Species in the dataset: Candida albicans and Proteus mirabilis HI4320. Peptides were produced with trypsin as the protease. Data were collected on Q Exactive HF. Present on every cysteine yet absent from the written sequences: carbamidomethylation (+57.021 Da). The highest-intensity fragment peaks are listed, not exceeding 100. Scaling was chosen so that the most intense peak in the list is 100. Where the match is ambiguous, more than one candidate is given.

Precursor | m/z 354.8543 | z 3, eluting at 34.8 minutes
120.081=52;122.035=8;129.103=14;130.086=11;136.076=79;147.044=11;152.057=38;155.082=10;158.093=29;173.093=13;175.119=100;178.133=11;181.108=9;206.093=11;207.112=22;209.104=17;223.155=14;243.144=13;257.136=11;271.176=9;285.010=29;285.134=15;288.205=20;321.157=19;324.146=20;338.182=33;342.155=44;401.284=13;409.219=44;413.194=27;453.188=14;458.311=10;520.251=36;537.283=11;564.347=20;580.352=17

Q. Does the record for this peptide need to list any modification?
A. No, none.

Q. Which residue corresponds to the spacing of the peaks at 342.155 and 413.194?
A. The gap is 71.039, which matches alanine (A), residue mass 71.037.

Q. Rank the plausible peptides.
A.
1. GFHALQAYR - confident

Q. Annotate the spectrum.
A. 120.08 imm(F) | 136.08 imm(Y) | 158.09 y1-NH3 | 175.12 y1 | 181.11 int HA-CO | 209.10 int HA | 285.13 int FH | 321.16 y2-NH3 | 324.15 b3-H2O | 338.18 y2 | 342.16 b3 | 409.22 y3 | 413.19 b4 | 520.25 y4-NH3 | 537.28 y4